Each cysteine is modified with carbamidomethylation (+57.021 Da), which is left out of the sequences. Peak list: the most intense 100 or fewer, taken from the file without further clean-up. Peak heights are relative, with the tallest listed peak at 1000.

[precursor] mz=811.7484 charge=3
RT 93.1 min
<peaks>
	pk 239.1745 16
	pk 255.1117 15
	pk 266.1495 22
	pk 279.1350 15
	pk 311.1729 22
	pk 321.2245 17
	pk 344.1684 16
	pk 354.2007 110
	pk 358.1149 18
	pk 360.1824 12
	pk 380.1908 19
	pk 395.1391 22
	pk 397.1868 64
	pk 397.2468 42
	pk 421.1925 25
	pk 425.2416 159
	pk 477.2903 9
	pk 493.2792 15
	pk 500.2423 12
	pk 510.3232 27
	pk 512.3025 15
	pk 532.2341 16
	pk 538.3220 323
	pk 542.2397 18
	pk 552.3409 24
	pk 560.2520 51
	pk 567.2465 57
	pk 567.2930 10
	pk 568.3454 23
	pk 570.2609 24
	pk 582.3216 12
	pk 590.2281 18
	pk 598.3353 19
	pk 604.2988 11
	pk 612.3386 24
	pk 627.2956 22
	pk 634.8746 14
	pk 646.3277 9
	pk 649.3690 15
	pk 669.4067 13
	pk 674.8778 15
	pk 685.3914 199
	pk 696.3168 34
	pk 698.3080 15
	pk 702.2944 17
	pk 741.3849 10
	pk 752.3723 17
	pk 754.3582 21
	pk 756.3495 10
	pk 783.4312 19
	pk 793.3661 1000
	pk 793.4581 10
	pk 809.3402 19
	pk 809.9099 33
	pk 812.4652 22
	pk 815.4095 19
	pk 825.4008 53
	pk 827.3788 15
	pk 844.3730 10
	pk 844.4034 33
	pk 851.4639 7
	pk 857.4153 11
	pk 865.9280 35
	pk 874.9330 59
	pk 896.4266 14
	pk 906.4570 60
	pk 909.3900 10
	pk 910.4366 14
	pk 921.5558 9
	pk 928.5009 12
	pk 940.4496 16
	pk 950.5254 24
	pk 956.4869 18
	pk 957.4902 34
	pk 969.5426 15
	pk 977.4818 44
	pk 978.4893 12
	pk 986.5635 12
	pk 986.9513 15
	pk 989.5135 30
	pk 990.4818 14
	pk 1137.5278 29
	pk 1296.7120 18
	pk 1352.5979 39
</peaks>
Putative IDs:
1) (+26.02)-VLDALFPSVLGGTCAIPGAFGCGK: 0.90
Mods: an acetaldehyde adduct on the N-terminus; Theoretical neutral mass: 2432.2232 Da; Share of listed intensity explained: 66%; Bond coverage: 12 of 23; Neutral mass: 2432.223 Da; Order not shown by the fragments: V1-L2, P7-L10, G11-T13, G18-F20, G21-K24
Peak labels: 239.1745 (b(2)), 354.2007 (b(3)), 397.1868 (y(8)^2+), 397.2468 (a(4)), 421.1925 (y(4)), 425.2416 (b(4)), 538.3220 (b(5)), 685.3914 (b(6)), 696.3168 (y(7)), 793.3661 (y(8)), 851.4639 (b(8)-18), 865.9280 (y(18)-18^2+), 874.9330 (y(18)^2+), 906.4570 (y(9)), 950.5254 (b(9)-18), 977.4818 (y(10)), 978.4893 (y(10) M+1), 1137.5278 (y(11)), 1296.7120 (b(13)), 1352.5979 (y(14))

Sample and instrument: The sample under study is from Arabidopsis thaliana. Sample details: extract: IgG bead affinity purification, in-gel tryptic digest. The sample was digested using trypsin. The data come from maXis.